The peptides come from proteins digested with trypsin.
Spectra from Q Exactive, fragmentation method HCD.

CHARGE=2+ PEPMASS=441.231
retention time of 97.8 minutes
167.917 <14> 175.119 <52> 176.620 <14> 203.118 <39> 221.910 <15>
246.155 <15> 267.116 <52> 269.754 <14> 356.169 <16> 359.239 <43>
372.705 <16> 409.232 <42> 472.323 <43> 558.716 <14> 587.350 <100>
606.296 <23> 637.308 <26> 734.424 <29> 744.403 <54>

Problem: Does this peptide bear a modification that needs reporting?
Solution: Yes, the peptide is modified: oxidation on M1.

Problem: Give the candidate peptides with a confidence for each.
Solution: M[Oxidation]FDILAR (secure)

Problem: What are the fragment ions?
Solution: y1 +R (175.119), y2 +A (246.155), y3 +L (359.239), y4 +I (472.323), y5 +D (587.350), y6 +F (734.424), a2 (267.116), parent-CH4SO²⁺ (409.232)

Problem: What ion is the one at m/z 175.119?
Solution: m/z 175.119: y1, the last residue (R), charge 1+.

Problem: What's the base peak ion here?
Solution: The peak at m/z 587.350 is assigned to y5, which represents the last 5 residues (DILAR), charge 1+.

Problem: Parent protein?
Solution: Aspartokinase (lysC, O67221), residues 358 to 364.